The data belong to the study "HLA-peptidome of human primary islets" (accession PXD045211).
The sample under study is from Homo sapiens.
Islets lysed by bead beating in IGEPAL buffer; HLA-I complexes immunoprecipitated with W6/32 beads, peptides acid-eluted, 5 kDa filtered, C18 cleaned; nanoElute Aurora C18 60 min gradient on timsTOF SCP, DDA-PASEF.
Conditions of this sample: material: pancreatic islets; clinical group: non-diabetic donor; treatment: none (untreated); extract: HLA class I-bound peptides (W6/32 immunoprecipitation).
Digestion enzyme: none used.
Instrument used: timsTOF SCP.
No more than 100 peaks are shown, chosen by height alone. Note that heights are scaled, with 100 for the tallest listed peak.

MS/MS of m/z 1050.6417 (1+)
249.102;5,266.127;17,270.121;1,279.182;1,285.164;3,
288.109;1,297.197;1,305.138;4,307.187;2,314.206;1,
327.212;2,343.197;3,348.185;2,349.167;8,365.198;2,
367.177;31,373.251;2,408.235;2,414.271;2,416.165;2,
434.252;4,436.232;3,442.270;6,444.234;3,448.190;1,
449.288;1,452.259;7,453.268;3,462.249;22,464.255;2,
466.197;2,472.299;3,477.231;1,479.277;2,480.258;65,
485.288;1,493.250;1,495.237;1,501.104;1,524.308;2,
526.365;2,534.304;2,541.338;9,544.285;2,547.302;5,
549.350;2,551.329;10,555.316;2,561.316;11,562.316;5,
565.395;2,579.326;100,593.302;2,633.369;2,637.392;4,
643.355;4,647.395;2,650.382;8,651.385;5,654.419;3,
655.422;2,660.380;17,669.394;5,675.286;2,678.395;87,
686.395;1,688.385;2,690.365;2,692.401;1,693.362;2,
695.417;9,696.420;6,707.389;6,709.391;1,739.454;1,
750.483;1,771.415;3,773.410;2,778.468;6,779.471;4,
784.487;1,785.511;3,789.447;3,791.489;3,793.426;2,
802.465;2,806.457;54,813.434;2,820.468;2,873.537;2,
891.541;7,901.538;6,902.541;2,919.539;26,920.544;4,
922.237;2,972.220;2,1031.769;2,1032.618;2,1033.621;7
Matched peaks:
373.251,y3 +QLL
785.511,y7
266.127,b2 +HQ
367.177,b3 +T
480.258,b4 +I
579.326,b5 +V
678.395,b6 +V
806.457,b7 +Q
919.539,b8 +L
462.249,b4-H2O
561.316,b5-H2O
660.380,b6-H2O
789.447,b7-NH3
901.538,b8-H2O
452.259,a4
551.329,a5
778.468,a7
891.541,a8
1032.618,prec-H2O
1033.621,prec-NH3
314.206,internal-TIV
343.197,internal-QTI
442.270,internal-QTIV
453.268,a4 isotope
562.316,b5-H2O isotope
779.471,a7 isotope
902.541,b8-H2O isotope
920.544,b8 isotope
Possible identities: {"HQTIVVQLL": 0.99}
Molecular formula: C48H83N13O13 | Matched intensity: 73% | Backbone bonds with an ion: 7 of 8 | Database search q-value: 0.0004 | From protein: Inositol 1,4,5-trisphosphate-gated calcium channel ITPR3 (ITPR3, Q14573) | Position in protein: 1494-1502 | Precursor neutral mass: 1049.634 Da | Order taken from the database: H1-Q2